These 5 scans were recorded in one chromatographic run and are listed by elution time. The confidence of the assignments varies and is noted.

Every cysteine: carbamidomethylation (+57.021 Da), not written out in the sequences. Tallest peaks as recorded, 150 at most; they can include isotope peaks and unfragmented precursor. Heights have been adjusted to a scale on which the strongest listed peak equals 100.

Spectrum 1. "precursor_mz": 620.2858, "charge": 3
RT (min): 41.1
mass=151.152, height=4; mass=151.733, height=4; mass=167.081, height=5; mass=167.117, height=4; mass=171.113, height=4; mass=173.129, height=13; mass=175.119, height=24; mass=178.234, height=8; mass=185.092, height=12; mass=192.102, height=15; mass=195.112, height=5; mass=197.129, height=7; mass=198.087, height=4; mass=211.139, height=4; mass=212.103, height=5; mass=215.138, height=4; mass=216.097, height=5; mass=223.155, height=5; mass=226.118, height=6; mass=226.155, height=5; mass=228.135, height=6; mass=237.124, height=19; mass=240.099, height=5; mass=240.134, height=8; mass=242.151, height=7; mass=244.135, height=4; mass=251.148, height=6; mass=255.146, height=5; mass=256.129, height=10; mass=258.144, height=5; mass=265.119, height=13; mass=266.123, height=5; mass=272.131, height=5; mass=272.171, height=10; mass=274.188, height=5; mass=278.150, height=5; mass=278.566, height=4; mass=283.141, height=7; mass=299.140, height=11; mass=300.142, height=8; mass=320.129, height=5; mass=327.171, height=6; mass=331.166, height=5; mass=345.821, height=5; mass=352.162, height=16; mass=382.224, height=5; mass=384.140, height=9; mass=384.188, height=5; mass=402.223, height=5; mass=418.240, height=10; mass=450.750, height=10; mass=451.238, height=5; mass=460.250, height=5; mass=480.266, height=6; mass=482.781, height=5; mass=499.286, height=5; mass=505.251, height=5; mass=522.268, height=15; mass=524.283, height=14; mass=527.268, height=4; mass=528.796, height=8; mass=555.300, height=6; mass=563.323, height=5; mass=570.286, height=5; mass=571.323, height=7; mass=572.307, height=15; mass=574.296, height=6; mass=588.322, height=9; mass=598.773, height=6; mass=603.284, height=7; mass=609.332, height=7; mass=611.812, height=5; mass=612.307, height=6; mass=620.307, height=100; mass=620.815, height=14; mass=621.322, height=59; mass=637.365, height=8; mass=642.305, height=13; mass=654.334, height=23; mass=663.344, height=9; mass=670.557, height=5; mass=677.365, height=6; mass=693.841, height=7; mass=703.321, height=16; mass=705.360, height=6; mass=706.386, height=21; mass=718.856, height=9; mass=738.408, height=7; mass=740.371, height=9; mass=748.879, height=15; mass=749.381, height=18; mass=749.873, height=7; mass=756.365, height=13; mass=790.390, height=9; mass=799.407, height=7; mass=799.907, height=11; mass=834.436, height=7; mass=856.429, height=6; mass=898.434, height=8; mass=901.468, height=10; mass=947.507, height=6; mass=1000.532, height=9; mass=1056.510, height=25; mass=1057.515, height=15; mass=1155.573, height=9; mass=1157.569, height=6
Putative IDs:
#1 YTS(+79.97)GSKVGTCTLYSVR: 70%
#2 YTSGS(+79.97)KVGTCTLYSVR: 30%
Assignments (best match): 1056.510 y9; 175.119 y1; 237.124 a2; 749.381 y14-H3PO4++ isotope; 748.879 y14-H3PO4++; 1057.515 y9 isotope; 524.283 y4; 265.119 b2; 799.907 y15-H3PO4++ isotope; 1155.573 y10; 637.365 y5; 898.434 y7; 799.407 y15-H3PO4++; 738.408 y6; 705.360 b7-H3PO4; 274.188 y2; 266.123 b2 isotope

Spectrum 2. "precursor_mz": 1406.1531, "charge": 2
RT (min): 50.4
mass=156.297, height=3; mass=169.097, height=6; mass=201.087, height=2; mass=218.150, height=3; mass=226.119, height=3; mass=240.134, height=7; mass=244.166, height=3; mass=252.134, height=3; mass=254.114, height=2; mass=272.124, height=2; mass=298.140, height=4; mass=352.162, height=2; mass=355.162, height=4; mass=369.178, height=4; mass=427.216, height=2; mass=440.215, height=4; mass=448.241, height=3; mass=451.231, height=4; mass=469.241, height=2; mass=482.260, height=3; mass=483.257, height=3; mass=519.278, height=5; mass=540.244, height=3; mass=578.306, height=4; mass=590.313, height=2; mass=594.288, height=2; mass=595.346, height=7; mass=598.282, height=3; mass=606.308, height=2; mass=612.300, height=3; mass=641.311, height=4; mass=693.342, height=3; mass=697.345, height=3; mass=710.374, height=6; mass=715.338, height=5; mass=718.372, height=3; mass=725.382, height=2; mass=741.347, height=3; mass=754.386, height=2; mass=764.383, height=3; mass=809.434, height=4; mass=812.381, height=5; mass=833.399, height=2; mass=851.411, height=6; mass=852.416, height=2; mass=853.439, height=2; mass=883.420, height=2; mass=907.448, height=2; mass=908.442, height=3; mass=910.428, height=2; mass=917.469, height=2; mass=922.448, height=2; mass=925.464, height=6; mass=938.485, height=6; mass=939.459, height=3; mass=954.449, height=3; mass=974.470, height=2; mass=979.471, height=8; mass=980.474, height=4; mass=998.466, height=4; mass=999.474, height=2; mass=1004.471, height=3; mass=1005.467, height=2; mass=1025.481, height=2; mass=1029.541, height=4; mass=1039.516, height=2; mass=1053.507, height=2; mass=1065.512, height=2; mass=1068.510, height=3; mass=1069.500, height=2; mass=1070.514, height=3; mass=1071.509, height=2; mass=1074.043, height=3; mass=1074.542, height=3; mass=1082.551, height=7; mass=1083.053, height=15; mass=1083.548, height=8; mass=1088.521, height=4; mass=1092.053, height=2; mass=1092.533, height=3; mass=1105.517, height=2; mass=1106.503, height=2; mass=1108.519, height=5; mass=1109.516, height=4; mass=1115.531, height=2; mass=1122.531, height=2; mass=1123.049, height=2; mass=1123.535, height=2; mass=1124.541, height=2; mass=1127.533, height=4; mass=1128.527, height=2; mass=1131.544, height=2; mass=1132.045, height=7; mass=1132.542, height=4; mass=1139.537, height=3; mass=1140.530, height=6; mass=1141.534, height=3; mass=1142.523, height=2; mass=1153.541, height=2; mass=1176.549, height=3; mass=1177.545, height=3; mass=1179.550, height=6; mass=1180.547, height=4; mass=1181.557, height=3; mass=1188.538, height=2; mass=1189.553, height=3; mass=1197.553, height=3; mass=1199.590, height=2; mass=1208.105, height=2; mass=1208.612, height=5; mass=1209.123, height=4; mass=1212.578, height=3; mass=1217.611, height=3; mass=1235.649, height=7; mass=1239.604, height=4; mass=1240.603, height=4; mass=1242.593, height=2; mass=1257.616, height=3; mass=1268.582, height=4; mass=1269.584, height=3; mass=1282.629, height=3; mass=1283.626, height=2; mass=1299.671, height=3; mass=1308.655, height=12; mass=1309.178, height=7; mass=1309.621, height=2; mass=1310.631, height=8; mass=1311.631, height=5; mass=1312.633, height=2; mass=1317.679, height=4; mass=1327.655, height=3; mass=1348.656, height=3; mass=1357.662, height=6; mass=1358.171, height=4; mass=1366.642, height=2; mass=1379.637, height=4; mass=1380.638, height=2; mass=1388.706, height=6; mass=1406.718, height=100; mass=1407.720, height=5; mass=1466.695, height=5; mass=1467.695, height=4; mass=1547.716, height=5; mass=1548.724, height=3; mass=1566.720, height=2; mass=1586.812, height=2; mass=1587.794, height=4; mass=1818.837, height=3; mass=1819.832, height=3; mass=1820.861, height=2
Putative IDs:
#1 T(+79.97)VPATPPRTGS(+79.97)PLTVATGNDQAATEAK: 70%
#2 T(+79.97)VPATPPRTGSPLT(+79.97)VATGNDQAATEAK: 15%
Assignments (best match): 1083.053 y22-H3PO4++ isotope; 1083.548 y22-H3PO4++ 2nd isotope; 1082.551 y22-H3PO4++; 519.278 y5; 1127.533 b11-H3PO4; 1177.545 y12 isotope; 718.372 y7; 448.241 y4; 1257.616 y13-H2O; 1004.471 y10; 218.150 y2; 1176.549 y12; 1131.544 y22++; 1122.531 y22-H2O++; 1128.527 b11-H3PO4 isotope; 1005.467 y10 isotope; 833.399 y8; 1025.481 y20-H2O++; 590.313 y6; 1105.517 y11; 907.448 y19-H3PO4++; 1586.812 y16

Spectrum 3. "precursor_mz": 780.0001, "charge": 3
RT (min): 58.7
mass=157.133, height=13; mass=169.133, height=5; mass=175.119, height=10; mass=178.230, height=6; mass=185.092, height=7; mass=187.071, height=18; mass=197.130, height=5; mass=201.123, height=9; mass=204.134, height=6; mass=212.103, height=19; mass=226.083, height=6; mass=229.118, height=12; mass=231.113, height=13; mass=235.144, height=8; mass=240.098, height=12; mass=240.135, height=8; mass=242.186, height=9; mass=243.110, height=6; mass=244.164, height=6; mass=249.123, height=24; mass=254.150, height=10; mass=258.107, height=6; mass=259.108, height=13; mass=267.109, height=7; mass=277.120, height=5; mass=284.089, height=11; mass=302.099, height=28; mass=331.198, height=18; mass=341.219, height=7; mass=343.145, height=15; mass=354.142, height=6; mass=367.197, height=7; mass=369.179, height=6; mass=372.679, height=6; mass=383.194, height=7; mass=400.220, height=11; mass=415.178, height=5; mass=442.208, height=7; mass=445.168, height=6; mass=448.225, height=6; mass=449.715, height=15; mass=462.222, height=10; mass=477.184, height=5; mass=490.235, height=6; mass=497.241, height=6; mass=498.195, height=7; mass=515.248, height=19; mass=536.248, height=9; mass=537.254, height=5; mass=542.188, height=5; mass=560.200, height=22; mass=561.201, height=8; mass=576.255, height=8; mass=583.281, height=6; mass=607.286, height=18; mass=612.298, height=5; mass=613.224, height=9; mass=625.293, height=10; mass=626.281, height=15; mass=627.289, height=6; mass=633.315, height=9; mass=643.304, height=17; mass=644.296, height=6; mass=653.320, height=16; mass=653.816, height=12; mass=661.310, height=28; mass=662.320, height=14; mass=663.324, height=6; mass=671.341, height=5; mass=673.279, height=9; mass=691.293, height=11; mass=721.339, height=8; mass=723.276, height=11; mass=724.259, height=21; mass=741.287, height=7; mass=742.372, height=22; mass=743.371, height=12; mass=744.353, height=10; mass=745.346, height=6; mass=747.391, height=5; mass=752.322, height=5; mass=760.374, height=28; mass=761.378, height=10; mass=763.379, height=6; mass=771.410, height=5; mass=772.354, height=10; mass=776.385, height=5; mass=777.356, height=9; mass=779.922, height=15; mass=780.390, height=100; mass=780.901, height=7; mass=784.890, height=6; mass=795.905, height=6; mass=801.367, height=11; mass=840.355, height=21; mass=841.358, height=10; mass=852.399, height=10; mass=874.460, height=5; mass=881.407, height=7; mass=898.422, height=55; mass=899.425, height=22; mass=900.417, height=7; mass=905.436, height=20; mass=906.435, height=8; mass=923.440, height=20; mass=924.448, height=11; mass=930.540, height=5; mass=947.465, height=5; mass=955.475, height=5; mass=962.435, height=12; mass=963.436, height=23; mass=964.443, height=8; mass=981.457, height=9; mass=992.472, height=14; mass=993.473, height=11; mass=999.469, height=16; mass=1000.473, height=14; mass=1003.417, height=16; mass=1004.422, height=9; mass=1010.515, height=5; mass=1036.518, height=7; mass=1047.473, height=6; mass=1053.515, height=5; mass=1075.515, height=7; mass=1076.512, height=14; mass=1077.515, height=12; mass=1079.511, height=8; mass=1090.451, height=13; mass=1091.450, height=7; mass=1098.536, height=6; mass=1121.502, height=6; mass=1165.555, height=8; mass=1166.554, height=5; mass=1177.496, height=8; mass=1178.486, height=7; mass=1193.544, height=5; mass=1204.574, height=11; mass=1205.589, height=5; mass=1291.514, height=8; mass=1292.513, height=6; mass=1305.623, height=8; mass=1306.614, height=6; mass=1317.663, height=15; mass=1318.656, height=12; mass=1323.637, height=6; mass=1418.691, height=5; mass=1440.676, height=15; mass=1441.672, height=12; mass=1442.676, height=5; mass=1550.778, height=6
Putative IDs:
#1 EFGEDLVEQNSSYVQDS(+79.97)PSK: 95%
Assignments: 302.099 GED internal; 661.310 y12-H3PO4++; 249.123 a2; 560.200 b5-H2O; 742.372 y7-H3PO4; 840.355 y7; 724.259 y6-NH3; 905.436 y8-H3PO4; 515.248 y5-H3PO4; 331.198 y3; 643.304 y6-H3PO4; 1003.417 y8; 992.472 y9-H3PO4; 1090.451 y9; 259.108 b2-H2O; 743.371 y7-H3PO4 isotope; 691.293 b6; 400.220 y4-H3PO4; 723.276 y6-H2O; 993.473 y9-H3PO4 isotope; 284.089 GED-H2O internal; 841.358 y7 isotope; 772.354 b7-H2O; 613.224 y5; 673.279 b6-H2O; 1004.422 y8 isotope; 1291.514 y11; 1177.496 y10; 561.201 b5-H2O isotope; 1079.511 y10-H3PO4; 906.435 y8-H3PO4 isotope; 741.287 y6; 498.195 y4; 1091.450 y9 isotope; 1047.473 b9; 445.168 b4-H2O; 1292.513 y11 isotope; 1193.544 y11-H3PO4; 277.120 b2
Apparently also in the isolation window: ALSDHHVYLEGTLLKPNMVTPGHACTQK, charge 4, m/z 780.15; its peaks: 536.248 y4; 607.286 y5; 744.353 y6; 760.374 b7; 801.367 y7; 898.422 y8; 923.440 b8; 999.469 y9; 1098.536 y10; 1323.637 b12; 1440.676 y13

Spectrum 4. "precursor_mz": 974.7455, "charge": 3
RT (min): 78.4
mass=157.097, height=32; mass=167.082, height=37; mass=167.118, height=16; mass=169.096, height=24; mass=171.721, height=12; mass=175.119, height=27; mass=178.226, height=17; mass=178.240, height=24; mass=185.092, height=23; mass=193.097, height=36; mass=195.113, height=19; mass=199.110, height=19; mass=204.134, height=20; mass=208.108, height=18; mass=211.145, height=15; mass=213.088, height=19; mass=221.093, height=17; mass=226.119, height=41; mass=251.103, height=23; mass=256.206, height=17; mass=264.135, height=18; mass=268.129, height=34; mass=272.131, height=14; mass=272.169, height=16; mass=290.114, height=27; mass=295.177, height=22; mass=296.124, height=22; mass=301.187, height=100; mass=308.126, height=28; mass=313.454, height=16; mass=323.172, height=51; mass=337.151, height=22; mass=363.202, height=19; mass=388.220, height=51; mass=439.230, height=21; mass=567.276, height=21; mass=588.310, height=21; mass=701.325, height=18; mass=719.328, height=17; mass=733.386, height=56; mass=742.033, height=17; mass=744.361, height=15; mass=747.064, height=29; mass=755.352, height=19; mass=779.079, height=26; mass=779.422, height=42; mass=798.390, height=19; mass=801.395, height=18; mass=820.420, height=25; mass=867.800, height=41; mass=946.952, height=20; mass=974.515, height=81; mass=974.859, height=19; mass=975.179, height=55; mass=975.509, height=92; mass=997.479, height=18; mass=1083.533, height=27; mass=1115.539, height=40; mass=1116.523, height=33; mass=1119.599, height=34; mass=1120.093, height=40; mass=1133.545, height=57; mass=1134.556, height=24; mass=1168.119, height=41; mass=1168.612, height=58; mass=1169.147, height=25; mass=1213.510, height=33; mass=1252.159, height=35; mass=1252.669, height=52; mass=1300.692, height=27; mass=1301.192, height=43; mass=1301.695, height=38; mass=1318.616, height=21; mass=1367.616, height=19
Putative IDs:
#1 GYSYFTGSS(+79.97)PPLS(+79.97)PSTPSESPTFSPGK: 30%
#2 GYSYFT(+79.97)GSSPPLS(+79.97)PSTPSESPTFSPGK: 10%
#3 GYSYFTGS(+79.97)SPPLS(+79.97)PSTPSESPTFSPGK: 10%
#4 GYSYFTGSS(+79.97)PPLSPST(+79.97)PSESPTFSPGK: 10%
Assignments (best match): 301.187 y3; 1133.545 y11; 733.386 y7; 388.220 y4; 1115.539 y11-H2O; 193.097 a2; 1116.523 y11-NH3; 308.126 b3; 290.114 b3-H2O; 820.420 y8; 1134.556 y11 isotope; 567.276 y11++; 204.134 y2; 701.325 y14-NH3++; 221.093 b2; 744.361 y15-H3PO4++

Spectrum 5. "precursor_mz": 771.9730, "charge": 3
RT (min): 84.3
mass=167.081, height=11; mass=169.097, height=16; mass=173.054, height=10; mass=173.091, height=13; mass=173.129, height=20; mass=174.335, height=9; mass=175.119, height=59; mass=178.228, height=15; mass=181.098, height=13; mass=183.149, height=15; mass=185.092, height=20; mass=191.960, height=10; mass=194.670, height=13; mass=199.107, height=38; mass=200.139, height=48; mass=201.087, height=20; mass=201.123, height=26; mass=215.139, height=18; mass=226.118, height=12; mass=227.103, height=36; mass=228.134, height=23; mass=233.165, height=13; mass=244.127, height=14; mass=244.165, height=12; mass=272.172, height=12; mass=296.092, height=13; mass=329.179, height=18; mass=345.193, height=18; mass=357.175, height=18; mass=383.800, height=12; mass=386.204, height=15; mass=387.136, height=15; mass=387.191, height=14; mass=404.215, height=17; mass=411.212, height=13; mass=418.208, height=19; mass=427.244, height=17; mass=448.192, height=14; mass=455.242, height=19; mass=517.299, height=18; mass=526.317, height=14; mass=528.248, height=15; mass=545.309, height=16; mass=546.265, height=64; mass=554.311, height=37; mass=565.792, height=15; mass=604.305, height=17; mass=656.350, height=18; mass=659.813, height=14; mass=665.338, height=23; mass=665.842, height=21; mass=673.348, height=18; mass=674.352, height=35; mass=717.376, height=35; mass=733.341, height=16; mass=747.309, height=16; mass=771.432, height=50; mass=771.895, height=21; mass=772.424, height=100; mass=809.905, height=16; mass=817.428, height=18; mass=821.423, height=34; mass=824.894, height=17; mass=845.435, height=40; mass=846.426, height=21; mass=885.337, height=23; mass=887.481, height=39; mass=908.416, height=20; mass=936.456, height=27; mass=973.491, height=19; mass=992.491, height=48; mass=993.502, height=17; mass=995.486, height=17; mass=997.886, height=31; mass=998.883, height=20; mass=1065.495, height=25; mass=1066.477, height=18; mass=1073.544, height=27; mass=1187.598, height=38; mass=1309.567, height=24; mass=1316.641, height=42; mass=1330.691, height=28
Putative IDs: unassigned
Several fragments fit a peptide of similar m/z: NLENWEQILQEK, charge 2, m/z 772.40; its peaks: 228.134 b2; 357.175 b3; 404.215 y3; 517.299 y4; 887.481 y7; 1187.598 y9; 1316.641 y10

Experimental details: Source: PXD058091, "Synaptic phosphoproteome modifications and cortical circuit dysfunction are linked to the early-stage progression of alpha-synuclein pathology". The material is from Mus musculus. Enzyme used for proteolysis: trypsin. For these measurements the instrument was Orbitrap Fusion Lumos and fragmentation was done by HCD.